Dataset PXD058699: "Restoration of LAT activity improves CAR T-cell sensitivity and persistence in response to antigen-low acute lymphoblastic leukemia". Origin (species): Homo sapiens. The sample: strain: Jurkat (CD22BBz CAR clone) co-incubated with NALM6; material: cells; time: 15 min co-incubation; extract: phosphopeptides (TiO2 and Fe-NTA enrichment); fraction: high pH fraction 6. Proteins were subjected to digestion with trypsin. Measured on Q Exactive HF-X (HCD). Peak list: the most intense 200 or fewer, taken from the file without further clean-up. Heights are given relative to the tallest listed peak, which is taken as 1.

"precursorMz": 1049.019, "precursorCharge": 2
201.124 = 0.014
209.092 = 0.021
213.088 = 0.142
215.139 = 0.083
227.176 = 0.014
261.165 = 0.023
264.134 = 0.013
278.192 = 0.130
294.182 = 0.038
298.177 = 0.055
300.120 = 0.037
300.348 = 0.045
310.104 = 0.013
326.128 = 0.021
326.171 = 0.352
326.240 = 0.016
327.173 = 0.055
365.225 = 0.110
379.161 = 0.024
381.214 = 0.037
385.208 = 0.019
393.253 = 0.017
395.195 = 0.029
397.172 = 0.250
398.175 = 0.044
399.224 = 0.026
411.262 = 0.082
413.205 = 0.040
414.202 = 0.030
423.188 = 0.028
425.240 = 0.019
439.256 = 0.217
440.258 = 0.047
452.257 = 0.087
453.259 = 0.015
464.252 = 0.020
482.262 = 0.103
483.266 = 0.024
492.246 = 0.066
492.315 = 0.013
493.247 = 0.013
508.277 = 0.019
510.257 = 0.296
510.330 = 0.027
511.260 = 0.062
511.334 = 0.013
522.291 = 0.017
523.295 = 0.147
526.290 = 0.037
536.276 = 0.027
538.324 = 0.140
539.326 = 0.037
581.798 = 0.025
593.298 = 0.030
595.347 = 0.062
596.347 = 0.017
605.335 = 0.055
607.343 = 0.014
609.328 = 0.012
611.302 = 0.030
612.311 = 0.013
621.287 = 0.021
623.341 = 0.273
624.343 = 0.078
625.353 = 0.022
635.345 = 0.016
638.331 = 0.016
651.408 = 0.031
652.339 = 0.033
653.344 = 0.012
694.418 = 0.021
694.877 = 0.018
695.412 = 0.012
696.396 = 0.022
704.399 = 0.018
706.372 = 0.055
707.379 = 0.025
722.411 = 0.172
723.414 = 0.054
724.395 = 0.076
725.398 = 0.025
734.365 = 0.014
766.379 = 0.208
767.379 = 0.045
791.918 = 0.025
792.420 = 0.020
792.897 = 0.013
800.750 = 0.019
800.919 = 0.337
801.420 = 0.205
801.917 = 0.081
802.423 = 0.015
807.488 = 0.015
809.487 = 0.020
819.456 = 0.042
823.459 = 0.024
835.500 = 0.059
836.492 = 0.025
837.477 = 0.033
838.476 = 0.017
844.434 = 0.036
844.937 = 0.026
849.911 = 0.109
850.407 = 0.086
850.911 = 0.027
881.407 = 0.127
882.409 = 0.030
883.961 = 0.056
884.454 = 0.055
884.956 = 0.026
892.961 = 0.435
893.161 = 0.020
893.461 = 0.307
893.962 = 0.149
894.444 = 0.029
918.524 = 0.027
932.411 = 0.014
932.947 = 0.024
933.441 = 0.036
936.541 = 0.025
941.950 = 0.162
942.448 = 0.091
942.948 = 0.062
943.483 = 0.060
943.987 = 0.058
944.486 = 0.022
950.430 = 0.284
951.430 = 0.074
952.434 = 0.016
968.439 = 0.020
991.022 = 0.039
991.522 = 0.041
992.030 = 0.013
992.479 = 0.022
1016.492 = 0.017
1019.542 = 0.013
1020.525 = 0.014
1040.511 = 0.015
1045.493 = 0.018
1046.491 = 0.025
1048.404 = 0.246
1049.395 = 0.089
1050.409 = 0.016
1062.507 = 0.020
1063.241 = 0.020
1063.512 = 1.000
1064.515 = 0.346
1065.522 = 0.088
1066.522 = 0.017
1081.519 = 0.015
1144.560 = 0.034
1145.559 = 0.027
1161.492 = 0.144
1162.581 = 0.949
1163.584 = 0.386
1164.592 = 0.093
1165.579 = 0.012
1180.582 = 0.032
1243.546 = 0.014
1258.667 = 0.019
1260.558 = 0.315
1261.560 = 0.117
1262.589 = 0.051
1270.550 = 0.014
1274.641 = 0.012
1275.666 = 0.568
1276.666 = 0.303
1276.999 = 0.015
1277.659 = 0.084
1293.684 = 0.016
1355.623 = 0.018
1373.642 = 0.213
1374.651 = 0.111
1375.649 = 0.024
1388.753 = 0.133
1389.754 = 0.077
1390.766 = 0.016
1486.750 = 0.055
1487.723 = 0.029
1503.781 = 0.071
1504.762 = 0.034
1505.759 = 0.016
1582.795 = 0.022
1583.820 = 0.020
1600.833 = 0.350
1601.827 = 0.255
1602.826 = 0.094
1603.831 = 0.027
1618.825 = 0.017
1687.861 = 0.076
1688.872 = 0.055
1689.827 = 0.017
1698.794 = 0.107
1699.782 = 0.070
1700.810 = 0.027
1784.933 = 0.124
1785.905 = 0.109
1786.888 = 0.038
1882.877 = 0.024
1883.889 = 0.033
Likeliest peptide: LTPSPDIIVLS[Phospho]DNEASSPR[Label:13C(6)] (0.99)
Bond coverage: 14 of 18; Source protein: Transcriptional repressor p66-beta (GATAD2B, Q8WXI9); Protein positions: 119-137; Protein's organism: Homo sapiens; Neutral mass: 2096.023 Da; Stretches of unproven order: P3-S4, P5-D6, L10-S11, P18-R19
Identified fragments:
- y(2), 278.19
- y(3), 365.23
- y(4), 452.26
- y(5), 523.30
- y(6), 652.34
- y(7), 766.38
- y(8), 881.41
- y(10), 1161.49
- y(11), 1260.56
- y(12), 1373.64
- y(15), 1698.79
- y(15)^2, 849.91
- y(17), 1882.88
- y(17)^2, 941.95
- y(18)^2, 992.48
- b(2), 215.14
- b(4), 399.22
- b(6), 611.30
- b(7), 724.40
- b(8), 837.48
- b(9), 936.54
- y(2)-NH3, 261.17
- y(9)-H3PO4, 950.43
- y(10)-H3PO4, 1063.51
- y(11)-H3PO4, 1162.58
- y(11)-H3PO4^2, 581.80
- y(12)-H3PO4, 1275.67
- y(12)-H2O, 1355.62
- y(12)-H3PO4^2, 638.33
- y(13)-H3PO4, 1388.75
- y(13)-H3PO4^2, 694.88
- y(14)-H3PO4, 1503.78
- y(15)-H3PO4, 1600.83
- y(15)-H3PO4^2, 800.92
- y(16)-H3PO4, 1687.86
- y(16)-H3PO4^2, 844.43
- y(17)-H3PO4^2, 892.96
- y(17)-H2O^2, 932.95
- y(17)-NH3^2, 933.44
- y(18)-H3PO4^2, 943.48
- b(3)-H2O, 294.18
- b(4)-H2O, 381.21
- b(6)-H2O, 593.30
- b(7)-H2O, 706.37
- b(8)-H2O, 819.46
- b(9)-H2O, 918.52
- a(7), 696.40
- precursor-NH3^2, 1040.51
- int(PD), 213.09
- int(II), 227.18
- int(SPD), 300.12
- int(PDI), 326.17
- int(PSPD), 397.17
- int(SPDI), 413.21
- int(PDII), 439.26
- int(IVLS[Phospho]), 493.25
- int(PSPDI), 510.26
- int(PDIIV), 538.32
- int(PSPDII), 623.34
- int(PDIIVL), 651.41
- int(PDI)+i, 327.17
- int(PSPD)+i, 398.18
- int(PDII)+i, 440.26
- y(4)+i, 453.26
- int(PSPDI)+i, 511.26
- int(PDIIV)+i, 539.33
- b(6)+i, 612.31
- int(PSPDII)+i, 624.34
- y(6)+i, 653.34
- b(7)-H2O+i, 707.38
- b(7)+i, 725.40
- y(7)+i, 767.38
- y(15)-H3PO4^2+i, 801.42
- y(15)-H3PO4^2+2i, 801.92
- y(15)-H3PO4^2+3i, 802.42
- b(8)+i, 838.48
- y(16)-H3PO4^2+i, 844.94
- y(15)^2+i, 850.41
- y(15)^2+2i, 850.91
- y(8)+i, 882.41
- y(17)-H3PO4^2+i, 893.46
- y(17)-H3PO4^2+2i, 893.96
- y(17)^2+i, 942.45
- y(17)^2+2i, 942.95
- y(18)-H3PO4^2+i, 943.99
- y(18)-H3PO4^2+2i, 944.49
- y(9)-H3PO4+i, 951.43
- y(9)-H3PO4+2i, 952.43
- y(10)-H3PO4+i, 1064.52
- y(10)-H3PO4+2i, 1065.52
- y(10)-H3PO4+3i, 1066.52
- y(11)-H3PO4+i, 1163.58
- y(11)-H3PO4+2i, 1164.59
- y(11)+i, 1261.56
- y(12)-H3PO4+i, 1276.67
- y(12)-H3PO4+2i, 1277.66
- y(12)+i, 1374.65
- y(12)+2i, 1375.65
- y(13)-H3PO4+i, 1389.75
- y(13)-H3PO4+2i, 1390.77
- y(15)-H3PO4+i, 1601.83
- y(15)-H3PO4+2i, 1602.83
- y(15)-H3PO4+3i, 1603.83
- y(16)-H3PO4+i, 1688.87
- y(17)+i, 1883.89